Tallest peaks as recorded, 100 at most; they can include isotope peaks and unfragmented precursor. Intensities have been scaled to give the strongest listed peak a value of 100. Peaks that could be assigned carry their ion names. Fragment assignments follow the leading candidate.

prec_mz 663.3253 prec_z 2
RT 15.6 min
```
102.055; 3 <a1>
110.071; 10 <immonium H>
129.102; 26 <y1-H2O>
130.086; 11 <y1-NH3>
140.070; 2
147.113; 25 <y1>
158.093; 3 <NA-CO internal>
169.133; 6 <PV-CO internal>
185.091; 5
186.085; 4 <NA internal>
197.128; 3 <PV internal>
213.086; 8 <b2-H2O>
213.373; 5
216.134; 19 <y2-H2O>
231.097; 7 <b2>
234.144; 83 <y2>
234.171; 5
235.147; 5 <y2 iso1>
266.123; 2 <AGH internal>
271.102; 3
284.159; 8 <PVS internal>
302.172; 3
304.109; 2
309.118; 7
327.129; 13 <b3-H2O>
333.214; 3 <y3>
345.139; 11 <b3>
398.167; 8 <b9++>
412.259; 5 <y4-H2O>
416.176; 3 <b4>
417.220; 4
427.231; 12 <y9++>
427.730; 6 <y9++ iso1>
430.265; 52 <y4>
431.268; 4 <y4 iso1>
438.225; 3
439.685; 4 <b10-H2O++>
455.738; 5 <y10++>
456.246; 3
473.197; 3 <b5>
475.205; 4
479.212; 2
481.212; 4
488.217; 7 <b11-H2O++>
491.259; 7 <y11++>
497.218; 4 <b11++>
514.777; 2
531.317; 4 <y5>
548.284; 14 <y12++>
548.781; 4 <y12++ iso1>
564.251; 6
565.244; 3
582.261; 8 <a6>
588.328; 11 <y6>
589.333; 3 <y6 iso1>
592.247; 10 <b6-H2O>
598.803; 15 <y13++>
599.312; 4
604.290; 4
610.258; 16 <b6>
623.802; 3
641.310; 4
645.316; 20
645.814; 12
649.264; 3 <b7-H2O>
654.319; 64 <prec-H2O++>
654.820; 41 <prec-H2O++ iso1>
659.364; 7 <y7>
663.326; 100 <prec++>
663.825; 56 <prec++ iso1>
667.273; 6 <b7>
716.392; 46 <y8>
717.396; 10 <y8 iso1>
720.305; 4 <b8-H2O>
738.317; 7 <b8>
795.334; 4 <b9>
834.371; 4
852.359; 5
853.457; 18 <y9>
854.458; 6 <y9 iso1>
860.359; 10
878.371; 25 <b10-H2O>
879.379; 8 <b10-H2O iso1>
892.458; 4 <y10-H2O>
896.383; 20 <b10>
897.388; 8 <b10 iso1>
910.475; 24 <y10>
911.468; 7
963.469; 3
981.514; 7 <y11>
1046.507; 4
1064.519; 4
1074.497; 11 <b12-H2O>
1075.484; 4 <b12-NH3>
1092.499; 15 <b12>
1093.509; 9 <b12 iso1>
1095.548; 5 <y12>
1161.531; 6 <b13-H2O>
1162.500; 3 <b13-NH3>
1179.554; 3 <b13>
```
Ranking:
#1 ETNAGHGAGTPVSK [firm]
Modifications: none | Calculated monoisotopic mass: 1324.6371 Da | Explained intensity: 87% | Bonds covered: 13 of 13 | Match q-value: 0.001 | Measured neutral mass: 1324.636 Da | Order not shown by the fragments: none

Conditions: Sample species: Maribacter sp. MAR_2009_72. Cells pelleted, bead-beating lysis, short SDS-PAGE run, in-gel trypsin digestion, C18 desalting; EASY-nLC 1200 with self-packed C18 column, 85 min gradient, Q Exactive HF data-dependent top 15 acquisition, label-free quantification. Experimental condition: strain: MAR_2009_72 (DSM 29384); material: cells; medium: HaHa_100V with 0.3 g/L casamino acids; treatment: galactose; dose: 2 g/L; time: harvest at OD600 0.25. Protease used: trypsin. MS/MS on Q Exactive HF, fragmentation by HCD.